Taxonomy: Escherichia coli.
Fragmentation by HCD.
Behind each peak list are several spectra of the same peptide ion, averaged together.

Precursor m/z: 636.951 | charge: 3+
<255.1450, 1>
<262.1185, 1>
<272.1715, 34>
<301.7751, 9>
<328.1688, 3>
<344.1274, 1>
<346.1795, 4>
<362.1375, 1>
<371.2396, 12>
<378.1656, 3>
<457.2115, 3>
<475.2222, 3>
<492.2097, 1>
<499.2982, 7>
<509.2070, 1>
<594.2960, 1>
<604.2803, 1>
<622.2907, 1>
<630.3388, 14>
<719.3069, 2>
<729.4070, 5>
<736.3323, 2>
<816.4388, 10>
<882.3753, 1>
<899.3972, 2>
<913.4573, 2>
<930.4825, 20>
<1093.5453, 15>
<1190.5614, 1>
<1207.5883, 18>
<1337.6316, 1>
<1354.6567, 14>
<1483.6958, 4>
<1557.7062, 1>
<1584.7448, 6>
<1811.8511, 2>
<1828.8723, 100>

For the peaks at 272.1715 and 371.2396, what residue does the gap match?
Subtraction gives 99.0681, which matches the residue mass of valine (V) (99.0684).

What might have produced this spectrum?
1. LMTEFNY(ph)NSVMQVPR (0.95)

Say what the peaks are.
272.1715 y2 +PR
371.2396 y3 +V
499.2982 y4 +Q
630.3388 y5 +M
729.4070 y6 +V
816.4388 y7 +S
930.4825 y8 +N
346.1795 b3 +LMT
475.2222 b4 +E
622.2907 b5 +F
736.3323 b6 +N
255.1450 y2-NH3
913.4573 y8-NH3
328.1688 b3-H2O
457.2115 b4-H2O
719.3069 b6-NH3
594.2960 a5
262.1185 internal FN
344.1274 internal MTE-H2O
362.1375 internal MTE
378.1656 internal TEF
492.2097 internal TEFN
509.2070 internal MTEF

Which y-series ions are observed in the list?
y2, y3, y4, y5, y6, y7 and y8.